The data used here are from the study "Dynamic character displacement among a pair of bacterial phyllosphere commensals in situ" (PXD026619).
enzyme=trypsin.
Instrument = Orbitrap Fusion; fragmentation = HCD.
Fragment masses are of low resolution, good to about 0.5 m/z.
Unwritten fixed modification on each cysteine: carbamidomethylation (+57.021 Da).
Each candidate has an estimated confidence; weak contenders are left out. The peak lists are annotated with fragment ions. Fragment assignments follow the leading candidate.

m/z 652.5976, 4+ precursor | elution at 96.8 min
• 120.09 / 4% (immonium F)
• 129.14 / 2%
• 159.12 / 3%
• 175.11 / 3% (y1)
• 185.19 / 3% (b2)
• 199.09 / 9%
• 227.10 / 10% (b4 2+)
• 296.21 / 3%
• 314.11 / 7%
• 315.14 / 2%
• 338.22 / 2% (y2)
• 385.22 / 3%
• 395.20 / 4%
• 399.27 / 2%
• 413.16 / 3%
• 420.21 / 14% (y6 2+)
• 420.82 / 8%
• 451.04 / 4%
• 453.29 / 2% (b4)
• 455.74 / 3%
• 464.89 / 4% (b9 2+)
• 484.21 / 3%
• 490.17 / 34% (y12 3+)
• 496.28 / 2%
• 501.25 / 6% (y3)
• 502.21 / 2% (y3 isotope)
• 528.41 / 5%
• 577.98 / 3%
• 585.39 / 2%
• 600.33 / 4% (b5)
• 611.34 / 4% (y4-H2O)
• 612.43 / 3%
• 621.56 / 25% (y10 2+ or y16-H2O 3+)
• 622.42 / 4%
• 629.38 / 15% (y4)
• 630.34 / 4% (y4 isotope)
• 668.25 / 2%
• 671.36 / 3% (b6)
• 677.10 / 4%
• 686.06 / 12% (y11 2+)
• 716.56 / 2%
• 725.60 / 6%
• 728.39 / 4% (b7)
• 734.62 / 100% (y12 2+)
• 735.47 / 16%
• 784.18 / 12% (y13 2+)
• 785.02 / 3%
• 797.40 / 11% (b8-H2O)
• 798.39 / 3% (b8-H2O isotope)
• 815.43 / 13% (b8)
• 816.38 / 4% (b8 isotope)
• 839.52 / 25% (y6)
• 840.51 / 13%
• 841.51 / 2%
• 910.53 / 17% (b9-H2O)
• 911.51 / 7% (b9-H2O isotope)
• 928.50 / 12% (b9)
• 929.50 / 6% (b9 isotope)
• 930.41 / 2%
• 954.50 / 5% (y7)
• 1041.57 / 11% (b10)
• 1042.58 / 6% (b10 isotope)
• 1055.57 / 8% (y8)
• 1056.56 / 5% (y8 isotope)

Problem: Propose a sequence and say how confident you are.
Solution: AIMHFAGSIIVPESVTDPLKYYR (secure, 99%)